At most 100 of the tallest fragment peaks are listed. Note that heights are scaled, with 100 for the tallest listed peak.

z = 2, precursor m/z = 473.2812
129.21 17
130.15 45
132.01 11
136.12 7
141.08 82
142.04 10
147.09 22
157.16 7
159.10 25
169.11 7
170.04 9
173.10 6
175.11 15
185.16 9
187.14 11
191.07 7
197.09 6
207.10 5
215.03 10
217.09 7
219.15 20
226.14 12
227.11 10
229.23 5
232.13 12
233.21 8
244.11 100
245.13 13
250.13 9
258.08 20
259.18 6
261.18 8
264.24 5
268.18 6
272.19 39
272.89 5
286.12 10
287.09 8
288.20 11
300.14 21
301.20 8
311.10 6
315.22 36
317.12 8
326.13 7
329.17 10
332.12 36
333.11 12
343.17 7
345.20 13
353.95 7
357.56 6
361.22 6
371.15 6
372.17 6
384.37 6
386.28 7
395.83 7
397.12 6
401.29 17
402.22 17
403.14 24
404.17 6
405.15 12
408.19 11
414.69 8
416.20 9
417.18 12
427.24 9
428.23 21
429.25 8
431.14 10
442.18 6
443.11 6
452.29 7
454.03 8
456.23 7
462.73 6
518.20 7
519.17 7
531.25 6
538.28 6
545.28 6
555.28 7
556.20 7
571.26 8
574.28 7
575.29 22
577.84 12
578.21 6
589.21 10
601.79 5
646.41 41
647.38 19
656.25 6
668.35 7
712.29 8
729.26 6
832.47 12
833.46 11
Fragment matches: y1 (147.09); y2 (244.11); y3 (315.22); y4 (428.23); y5 (575.29); y5^2 (288.20); y6 (646.41); y7 (832.47); b2 (300.14); b3 (371.15); b4 (518.20); y2-18 (226.14); a2 (272.19); a3 (343.17); imm. W (159.10); y4 iso1 (429.25); y6 iso1 (647.38)
Best match: IWAFIAPK - near certain, 99%
Modifications: none; Theoretical neutral mass: 944.5484 Da; Mass error: -0.6 ppm; Share of listed intensity explained: 32%; Backbone bonds with an ion: 7 of 7; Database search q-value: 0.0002; From protein: Riboflavin biosynthesis protein RibD (Tery_1661, Q114Z2); Taxon: Trichodesmium erythraeum; Measured neutral mass: 944.548 Da; Order not shown by the fragments: none

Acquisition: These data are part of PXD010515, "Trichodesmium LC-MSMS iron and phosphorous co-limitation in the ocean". Sampled organism(s): Trichodesmium erythraeum IMS101. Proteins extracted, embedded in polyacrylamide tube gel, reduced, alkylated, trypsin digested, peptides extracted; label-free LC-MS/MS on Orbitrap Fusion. Conditions of this sample: strain: IMS101. Enzymatic digestion was performed using trypsin. The instrument in this experiment was Orbitrap Fusion. Fragments were measured at unit resolution, so match them within 0.5 m/z.